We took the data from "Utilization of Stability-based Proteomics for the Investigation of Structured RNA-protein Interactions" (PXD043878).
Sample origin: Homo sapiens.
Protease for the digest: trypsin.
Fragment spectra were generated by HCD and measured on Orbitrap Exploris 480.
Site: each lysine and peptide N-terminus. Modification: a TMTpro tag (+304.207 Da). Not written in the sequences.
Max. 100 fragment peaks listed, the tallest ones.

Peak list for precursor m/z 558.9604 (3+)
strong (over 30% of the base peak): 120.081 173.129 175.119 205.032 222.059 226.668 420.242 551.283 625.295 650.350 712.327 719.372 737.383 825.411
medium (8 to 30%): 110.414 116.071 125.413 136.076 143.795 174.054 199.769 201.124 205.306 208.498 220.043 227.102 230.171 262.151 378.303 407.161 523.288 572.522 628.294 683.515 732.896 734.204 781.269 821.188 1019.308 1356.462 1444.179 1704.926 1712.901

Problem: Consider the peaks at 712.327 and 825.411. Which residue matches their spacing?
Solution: The step is 113.084; leucine or isoleucine (L/I) has residue mass 113.084 and matches it.

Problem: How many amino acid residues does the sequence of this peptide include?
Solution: Its length is 12 residues.

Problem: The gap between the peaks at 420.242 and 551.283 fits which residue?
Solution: Here the gap is 131.041, a match for methionine (M) with its residue mass of 131.040.

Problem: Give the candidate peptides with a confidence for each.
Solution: N[Deamidated]MVSILSSFESR
Confidence in the match: confident, 99%
Not ruled out: none

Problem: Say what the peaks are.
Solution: 120.081 imm. F | 173.129 internal SI-CO | 175.119 y1 | 201.124 internal SI | 262.151 y2 | 420.242 b1 | 523.288 a2 | 551.283 b2 | 625.295 y5 | 650.350 b3 | 712.327 y6 | 719.372 b4-H2O | 737.383 b4 | 825.411 y7

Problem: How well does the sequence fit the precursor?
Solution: Compared with the calculated m/z (558.9612), the error amounts to -1.5 ppm.

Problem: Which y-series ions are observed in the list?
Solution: y1, y2, y5, y6 and y7.

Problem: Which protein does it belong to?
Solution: Exocyst complex component 7 (EXOC7, Q9UPT5), residues 41 to 52.